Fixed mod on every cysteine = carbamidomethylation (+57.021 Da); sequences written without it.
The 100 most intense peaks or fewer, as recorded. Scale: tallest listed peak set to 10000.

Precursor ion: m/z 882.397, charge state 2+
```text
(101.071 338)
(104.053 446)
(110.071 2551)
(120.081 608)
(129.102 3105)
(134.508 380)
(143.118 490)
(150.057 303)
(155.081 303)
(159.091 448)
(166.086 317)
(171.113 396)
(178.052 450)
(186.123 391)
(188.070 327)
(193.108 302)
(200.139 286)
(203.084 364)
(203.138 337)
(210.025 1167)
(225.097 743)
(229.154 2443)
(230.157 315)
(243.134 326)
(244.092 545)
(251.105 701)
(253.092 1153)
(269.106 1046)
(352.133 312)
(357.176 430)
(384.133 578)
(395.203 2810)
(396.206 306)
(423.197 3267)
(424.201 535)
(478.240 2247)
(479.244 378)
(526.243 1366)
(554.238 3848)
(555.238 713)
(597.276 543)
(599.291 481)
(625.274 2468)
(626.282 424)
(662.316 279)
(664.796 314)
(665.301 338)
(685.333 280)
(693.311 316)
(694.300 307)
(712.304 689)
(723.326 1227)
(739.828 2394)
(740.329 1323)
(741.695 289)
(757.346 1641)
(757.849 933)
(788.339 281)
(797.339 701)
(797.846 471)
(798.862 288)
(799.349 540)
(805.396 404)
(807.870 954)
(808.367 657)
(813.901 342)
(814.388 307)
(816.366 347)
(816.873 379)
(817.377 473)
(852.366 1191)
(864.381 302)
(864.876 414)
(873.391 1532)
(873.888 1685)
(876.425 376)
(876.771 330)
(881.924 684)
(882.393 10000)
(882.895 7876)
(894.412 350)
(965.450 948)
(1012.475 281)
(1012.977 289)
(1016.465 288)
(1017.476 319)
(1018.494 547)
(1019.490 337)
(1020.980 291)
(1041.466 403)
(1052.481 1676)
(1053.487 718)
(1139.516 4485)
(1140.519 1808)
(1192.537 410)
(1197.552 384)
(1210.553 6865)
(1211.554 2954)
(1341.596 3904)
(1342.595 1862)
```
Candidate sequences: {"GLDHMASSIERMGQTM": "99%"}
Explained intensity: 79% | Bonds covered: 13 of 15 | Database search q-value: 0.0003 | Neutral mass: 1762.779 Da | Order not fixed by the main ion series: G1-L2, M12-G13
Ion assignments: imm(Q) = 101.071; imm(M) = 104.053; imm(H) = 110.071; a2 = 143.118; y1 = 150.057; b2 = 171.113; int(MA) = 203.084; int(DH-CO) = 225.097; int(IE) = 243.134; y2 = 251.105; int(DH) = 253.092; int(HM) = 269.106; int(DHM) = 384.133; a4 = 395.203; a4 isotope = 396.206; b4 = 423.197; b4 isotope = 424.201; a5 = 526.243; b5 = 554.238; b5 isotope = 555.238; a6 = 597.276; b11++ = 599.291; b6 = 625.274; b6 isotope = 626.282; b13++ = 693.311; b7-H2O = 694.300; b7 = 712.304; y6 = 723.326; y13++ = 739.828; y13++ isotope = 740.329; b14++ = 757.346; b14++ isotope = 757.849; y14-H2O++ = 788.339; y14++ = 797.339; y14++ isotope = 797.846; b15-H2O++ = 798.862; b15++ = 807.870; b15++ isotope = 808.367; y7 = 852.366; precursor-H2O++ = 873.391; precursor-H2O++ isotope = 873.888; precursor++ = 882.393; precursor++ isotope = 882.895; b9-H2O = 894.412; y8 = 965.450; b10 = 1041.466; y9 = 1052.481; y9 isotope = 1053.487; y10 = 1139.516; y10 isotope = 1140.519; y11-H2O = 1192.537; b11 = 1197.552; y11 = 1210.553; y11 isotope = 1211.554; y12 = 1341.596; y12 isotope = 1342.595

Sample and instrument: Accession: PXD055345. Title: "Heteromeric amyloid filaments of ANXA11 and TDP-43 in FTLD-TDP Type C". Biological source: Homo sapiens. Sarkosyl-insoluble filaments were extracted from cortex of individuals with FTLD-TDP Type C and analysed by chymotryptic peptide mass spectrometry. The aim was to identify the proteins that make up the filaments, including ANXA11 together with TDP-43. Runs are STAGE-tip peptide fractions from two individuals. Conditions of this sample: material: prefrontal cortex, sarkosyl-insoluble filament extract; clinical group: FTLD-TDP type C; extract: sarkosyl-insoluble, chymotrypsin digest; fraction: 1. Digestion of the proteins employed chymotrypsin. Mass spectrometer Q Exactive Plus, fragmentation HCD.